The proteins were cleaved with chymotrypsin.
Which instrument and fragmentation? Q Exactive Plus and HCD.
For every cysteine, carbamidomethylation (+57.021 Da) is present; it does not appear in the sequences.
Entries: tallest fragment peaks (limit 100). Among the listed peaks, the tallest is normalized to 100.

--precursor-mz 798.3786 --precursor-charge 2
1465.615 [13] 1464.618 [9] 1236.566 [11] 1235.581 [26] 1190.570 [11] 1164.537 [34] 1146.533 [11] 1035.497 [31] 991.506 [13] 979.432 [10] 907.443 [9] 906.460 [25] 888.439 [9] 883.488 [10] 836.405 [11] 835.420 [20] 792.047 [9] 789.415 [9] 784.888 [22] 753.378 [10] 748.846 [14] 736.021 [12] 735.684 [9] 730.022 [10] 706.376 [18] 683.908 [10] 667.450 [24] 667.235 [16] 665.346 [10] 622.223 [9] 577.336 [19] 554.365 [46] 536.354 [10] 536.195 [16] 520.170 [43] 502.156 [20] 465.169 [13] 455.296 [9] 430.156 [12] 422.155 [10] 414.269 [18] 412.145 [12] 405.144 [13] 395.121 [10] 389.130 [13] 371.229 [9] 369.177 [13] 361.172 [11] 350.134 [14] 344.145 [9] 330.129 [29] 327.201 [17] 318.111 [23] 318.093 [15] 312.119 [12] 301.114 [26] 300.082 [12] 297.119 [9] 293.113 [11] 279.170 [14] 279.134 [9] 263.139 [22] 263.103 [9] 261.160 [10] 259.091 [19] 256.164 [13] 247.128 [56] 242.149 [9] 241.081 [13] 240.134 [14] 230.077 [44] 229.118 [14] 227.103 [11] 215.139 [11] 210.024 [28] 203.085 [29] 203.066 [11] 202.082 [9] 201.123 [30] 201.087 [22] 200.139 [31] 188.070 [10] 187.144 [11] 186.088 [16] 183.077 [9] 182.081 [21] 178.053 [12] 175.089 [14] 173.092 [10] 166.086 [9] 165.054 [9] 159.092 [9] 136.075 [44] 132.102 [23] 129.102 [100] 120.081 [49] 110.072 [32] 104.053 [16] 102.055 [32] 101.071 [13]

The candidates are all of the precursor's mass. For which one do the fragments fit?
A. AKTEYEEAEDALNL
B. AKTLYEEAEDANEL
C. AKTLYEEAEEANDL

Answer: C, AKTLYEEAEEANDL.

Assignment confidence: probable
Annotated peaks: {"y1": 132.102, "y2": 247.128, "y3": 361.172, "b2": 200.139, "b4": 414.269, "b5": 577.336, "b6": 706.376, "b7": 835.420, "b8": 906.460, "b9": 1035.497, "b10": 1164.537, "b11": 1235.581, "y2-H2O": 229.118, "y3-NH3": 344.145, "b8-H2O": 888.439, "b10-H2O": 1146.533, "int. AND": 301.114, "int. EEA-H2O": 312.119, "int. EEA": 330.129, "int. YEE": 422.155, "int. EAND": 430.156, "E immonium": 102.055, "Y immonium": 136.075}